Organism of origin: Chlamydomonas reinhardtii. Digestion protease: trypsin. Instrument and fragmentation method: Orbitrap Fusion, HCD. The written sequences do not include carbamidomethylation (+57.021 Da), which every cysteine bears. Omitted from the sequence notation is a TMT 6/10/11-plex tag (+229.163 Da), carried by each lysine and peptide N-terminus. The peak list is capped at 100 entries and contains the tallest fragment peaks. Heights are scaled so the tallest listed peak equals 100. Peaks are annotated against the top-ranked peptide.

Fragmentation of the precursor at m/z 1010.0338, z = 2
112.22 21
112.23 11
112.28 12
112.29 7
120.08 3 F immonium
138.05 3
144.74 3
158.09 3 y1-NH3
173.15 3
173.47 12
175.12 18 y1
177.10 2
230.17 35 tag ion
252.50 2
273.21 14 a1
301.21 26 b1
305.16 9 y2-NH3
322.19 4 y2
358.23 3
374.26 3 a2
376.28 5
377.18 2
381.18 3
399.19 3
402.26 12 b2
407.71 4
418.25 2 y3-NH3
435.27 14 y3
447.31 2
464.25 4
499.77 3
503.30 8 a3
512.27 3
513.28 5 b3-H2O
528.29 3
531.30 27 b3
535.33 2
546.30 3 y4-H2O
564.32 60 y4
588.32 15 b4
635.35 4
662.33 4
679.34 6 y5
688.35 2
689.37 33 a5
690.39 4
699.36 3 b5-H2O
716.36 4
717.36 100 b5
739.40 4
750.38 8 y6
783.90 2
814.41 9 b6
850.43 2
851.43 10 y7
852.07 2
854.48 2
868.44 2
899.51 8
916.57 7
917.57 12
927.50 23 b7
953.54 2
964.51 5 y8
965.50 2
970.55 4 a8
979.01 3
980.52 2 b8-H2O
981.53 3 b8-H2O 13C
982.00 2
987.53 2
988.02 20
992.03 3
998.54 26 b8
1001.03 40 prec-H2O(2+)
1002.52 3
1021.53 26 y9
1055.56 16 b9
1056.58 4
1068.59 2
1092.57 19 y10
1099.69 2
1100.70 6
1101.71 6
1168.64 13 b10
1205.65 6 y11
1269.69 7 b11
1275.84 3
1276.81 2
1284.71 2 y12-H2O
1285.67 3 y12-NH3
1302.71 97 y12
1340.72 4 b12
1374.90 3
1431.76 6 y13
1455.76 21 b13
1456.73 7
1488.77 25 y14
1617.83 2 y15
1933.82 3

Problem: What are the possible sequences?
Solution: ATEGEPLAGLTADELFR (confidence 99%)

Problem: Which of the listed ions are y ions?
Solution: y1, y2, y3, y4, y5, y6, y7, y8, y9, y10, y11, y12, y13, y14 and y15.

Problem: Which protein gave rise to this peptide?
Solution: C-type lectin domain-containing protein (CHLRE_06g309951v5, A0A2K3DRP3), residues 5971 to 5987.

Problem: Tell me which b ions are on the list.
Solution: b1, b2, b3, b4, b5, b6, b7, b8, b9, b10, b11, b12 and b13.

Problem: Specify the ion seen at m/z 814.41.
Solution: For m/z 814.41, the assignment is b6: the first 6 residues (ATEGEP), charge 1+.